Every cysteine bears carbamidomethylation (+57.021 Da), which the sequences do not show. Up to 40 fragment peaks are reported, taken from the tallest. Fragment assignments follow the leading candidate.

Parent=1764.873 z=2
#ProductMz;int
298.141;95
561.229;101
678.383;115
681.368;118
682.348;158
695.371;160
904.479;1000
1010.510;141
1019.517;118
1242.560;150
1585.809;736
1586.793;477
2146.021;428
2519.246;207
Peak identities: 678.383 [y6] | 904.479 [y8 +PE] | 1019.517 [y9 +D] | 1585.809 [y15] | 2146.021 [y21] | 2519.246 [y24 +PIY] | 695.371 [b8] | 1010.510 [b11 +VTD] | 298.141 [internal PEA] | 561.229 [internal PGGSFD]
Best match: IAGGPLGEVTDPIYPGGSFDPLGLADDPEAFAELK (60%); else other (40%)

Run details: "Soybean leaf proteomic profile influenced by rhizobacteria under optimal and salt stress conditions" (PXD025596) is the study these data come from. This one is from Glycine max. The sample: material: leaf; setting: growth chamber, vermiculite; time: 28 days after planting. Proteolysis was carried out with trypsin. Note that the instrument was Q Exactive HF.